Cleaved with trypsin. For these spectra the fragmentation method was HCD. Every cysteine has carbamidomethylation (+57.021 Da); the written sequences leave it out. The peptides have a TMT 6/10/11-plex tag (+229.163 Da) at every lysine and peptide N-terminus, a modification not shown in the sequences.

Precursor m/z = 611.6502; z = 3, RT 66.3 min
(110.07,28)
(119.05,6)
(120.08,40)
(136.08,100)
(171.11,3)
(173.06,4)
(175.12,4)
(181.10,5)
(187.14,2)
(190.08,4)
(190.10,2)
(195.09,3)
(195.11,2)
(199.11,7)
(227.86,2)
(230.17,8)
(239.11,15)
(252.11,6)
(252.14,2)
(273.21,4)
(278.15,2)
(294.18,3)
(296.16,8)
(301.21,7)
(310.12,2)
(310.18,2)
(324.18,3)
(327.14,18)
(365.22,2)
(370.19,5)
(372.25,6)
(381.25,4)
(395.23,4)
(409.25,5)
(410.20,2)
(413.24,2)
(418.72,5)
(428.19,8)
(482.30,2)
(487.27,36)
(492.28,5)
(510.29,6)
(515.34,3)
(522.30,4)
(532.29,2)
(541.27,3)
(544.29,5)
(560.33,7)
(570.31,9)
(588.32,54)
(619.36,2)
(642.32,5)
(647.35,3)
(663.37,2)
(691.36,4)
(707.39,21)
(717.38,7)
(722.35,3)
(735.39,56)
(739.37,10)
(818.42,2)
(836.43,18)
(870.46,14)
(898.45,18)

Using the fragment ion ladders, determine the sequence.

Precursor m/z = 611.6502, charge = 3+, neutral mass = 1831.929 Da.

y series, reading in from the C-terminus, initial value water plus a proton (19.018):
y2 190.08: +171.06 = a mass that would fit G + N
y3 327.14: +137.06 = H
y4 428.19: +101.05 = T
y5 541.27: +113.08 = L/I
y6 642.32: +101.05 = T
y7 739.37: +97.05 = P
y8 836.43: +97.06 = P
Going from the last y ion to the whole peptide (MH+): 996.51 = an open gap

b ladder from the N-terminus, baseline proton = 1.007:
b1 301.21: +300.20 = A with the terminal +229.16
b2 372.25: +71.04 = A
b3 487.27: +115.02 = D
b4 588.32: +101.05 = T
b5 735.39: +147.07 = F
b6 898.45: +163.06 = Y

Across the two ladders, b 898.45 to the complement of y 836.43: 99.06 = V

What the steps support is AADTFYVPPTLTH[171.06]; they leave the rest open. L = Leu or Ile.

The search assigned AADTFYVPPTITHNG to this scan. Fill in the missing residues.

171.06 = NG (calculated 171.064)
Peptide mass: 1831.931 Da (calculated).

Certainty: 99%
Peak assignments: y2 = 190.08; y3 = 327.14; y4 = 428.19; y5 = 541.27; y6 = 642.32; y7 = 739.37; y7 2+ = 370.19; y8 = 836.43; y8 2+ = 418.72; b1 = 301.21; b2 = 372.25; b3 = 487.27; b4 = 588.32; b5 = 735.39; b6 = 898.45; y2-NH3 = 173.06; y3-NH3 = 310.12; y7-NH3 = 722.35; y8-H2O = 818.42; y8-NH3 2+ = 410.20; b4-H2O = 570.31; b5-H2O = 717.38; b14-H2O 2+ = 870.46; a1 = 273.21; a4 = 560.33; a5 = 707.39; int PT-CO = 171.11; int PT-H2O = 181.10; int PP = 195.11; int PT = 199.11; int TH = 239.11; int HN = 252.11; int PPT-H2O = 278.15; int VPP = 294.18; int PPT = 296.16; int VPPT = 395.23; int PPTI = 409.25; int PTIT = 413.24; int PPTIT = 510.29; int PPTITH = 647.35; H immonium = 110.07; F immonium = 120.08; Y immonium = 136.08; intact tag = 230.17